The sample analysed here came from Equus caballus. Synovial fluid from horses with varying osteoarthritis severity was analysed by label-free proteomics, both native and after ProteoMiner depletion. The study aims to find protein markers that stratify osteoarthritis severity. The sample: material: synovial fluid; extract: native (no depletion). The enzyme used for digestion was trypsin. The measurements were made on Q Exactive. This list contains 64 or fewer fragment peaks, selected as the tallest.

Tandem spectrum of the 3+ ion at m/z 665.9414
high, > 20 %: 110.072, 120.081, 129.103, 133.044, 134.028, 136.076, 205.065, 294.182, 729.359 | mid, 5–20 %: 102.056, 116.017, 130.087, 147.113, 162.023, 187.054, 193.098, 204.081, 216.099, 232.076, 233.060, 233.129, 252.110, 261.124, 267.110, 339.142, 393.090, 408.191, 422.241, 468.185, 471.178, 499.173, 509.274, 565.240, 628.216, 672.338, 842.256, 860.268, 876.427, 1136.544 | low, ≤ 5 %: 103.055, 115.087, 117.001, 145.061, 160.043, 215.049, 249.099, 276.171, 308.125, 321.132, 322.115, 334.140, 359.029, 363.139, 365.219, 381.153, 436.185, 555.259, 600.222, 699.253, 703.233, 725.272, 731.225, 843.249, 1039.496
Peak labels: y1 +K (147.11), y2 +F (294.18), y3 +A (365.22), y4 +G (422.24), y5 +S (509.27), y6 +Y (672.34), y7 +G (729.36), y8 +F (876.43), y9 +Y (1039.50), y10 +P (1136.54), b2 +C(+57.02)A (232.08), b6 (731.23), b7 +E (860.27), y1-H2O (129.10), y1-NH3 (130.09), y2-H2O (276.17), b7-H2O (842.26), b7-NH3 (843.25), a1 (133.04), a2 (204.08), a6 (703.23), int SG (145.06), int SGA (216.10), int PY-CO (233.13), int HE-H2O (249.10), int PY (261.12), int HE (267.11), int GYS (308.13), int PYF (408.19), imm E (102.06), imm H (110.07), imm F (120.08), imm Y (136.08)
Call: C(+57.02)AC(+57.02)SN(+0.98)HEPYFGYSGAFK
ID confidence: 80%
Precursor neutral mass: 1994.802 Da